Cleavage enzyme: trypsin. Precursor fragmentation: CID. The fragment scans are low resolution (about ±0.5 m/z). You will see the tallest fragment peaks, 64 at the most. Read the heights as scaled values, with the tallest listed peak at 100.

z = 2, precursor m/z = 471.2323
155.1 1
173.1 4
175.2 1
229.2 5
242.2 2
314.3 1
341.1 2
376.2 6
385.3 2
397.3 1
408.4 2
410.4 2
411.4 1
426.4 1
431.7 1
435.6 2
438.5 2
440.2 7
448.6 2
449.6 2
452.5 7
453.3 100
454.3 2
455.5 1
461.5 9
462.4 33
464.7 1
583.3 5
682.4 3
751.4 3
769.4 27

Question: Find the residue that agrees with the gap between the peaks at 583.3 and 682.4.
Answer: The observed gap, 99.1, agrees with the residue mass of valine (V), 99.1.

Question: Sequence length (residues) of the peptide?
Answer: 9 amino acid residues.

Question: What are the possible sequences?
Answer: ATSVDASYK [confident]

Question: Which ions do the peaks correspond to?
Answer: b2 at 173.1, b4-H2O at 341.1, y7-H2O++ at 376.2, precursor-H2O++ at 462.4, y5 at 583.3, y6 at 682.4, y7-H2O at 751.4, y7 at 769.4

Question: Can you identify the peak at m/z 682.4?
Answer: The ion observed at m/z 682.4 is y6. It represents the last 6 residues (VDASYK), charge 1+.

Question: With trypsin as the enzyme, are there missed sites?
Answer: No missed sites.

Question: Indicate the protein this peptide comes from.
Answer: Cytochrome c oxidase subunit 6A1, mitochondrial (CGI_10008574, K1QFF1), residues 20 to 28; it is shared, with other genes numbering 1.